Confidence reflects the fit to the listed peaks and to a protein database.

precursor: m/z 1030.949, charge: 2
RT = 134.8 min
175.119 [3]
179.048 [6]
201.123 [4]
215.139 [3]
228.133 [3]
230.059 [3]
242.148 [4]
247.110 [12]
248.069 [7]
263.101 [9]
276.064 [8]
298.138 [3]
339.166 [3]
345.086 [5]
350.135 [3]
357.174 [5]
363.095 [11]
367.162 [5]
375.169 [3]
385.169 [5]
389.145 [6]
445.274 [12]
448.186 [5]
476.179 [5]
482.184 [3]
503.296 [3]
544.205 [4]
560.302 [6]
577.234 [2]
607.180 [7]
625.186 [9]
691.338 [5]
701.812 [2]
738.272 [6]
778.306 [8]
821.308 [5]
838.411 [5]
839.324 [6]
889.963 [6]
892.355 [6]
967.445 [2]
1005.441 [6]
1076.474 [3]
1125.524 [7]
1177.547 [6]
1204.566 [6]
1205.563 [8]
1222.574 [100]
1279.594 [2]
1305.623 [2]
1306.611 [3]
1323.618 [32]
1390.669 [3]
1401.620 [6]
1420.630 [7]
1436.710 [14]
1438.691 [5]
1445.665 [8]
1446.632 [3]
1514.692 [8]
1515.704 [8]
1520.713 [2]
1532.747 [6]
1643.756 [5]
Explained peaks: 201.123 y2-NH3, 215.139 int(IT), 228.133 int(NL), 248.069 int(N[+0.9840]C[+57.0215]-CO), 263.101 b2, 276.064 int(N[+0.9840]C[+57.0215]), 345.086 int(SN[+0.9840]C[+57.0215]-H2O), 350.135 b3, 357.174 int(TPGT), 363.095 int(SN[+0.9840]C[+57.0215]), 375.169 int(C[+57.0215]IT), 385.169 int(PGTE), 389.145 int(N[+0.9840]C[+57.0215]I), 445.274 y4, 476.179 int(SN[+0.9840]C[+57.0215]I), 560.302 y5, 607.180 b5-H2O, 625.186 b5, 691.338 y6, 738.272 b6, 821.308 b7-H2O, 838.411 y7, 839.324 b7, 967.445 y8, 1125.524 y10, 1204.566 y11-H2O, 1205.563 y11-NH3, 1222.574 y11, 1305.623 y12-H2O, 1306.611 y12-NH3, 1323.618 y12, 1436.710 y13
Top hit: FDSN[+0.9840]C[+57.0215]ITPGTEFMDNLAK 99%
PTMs: deamidation on N4 and carbamidomethylation on C5
Elemental formula: C88H133N21O32S2
Calculated mass: 2059.8867 Da
Bonds covered: 11 of 17
From protein: 5'-3' exoribonuclease 2 (XRN2, Q9H0D6)
Protein's organism: Homo sapiens
Stretches of unproven order: F1-D2, N4-C5, G9-T10, N15-K18

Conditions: Sample from Homo sapiens. Peptides were generated by digestion with trypsin. Which fragmentation method? HCD.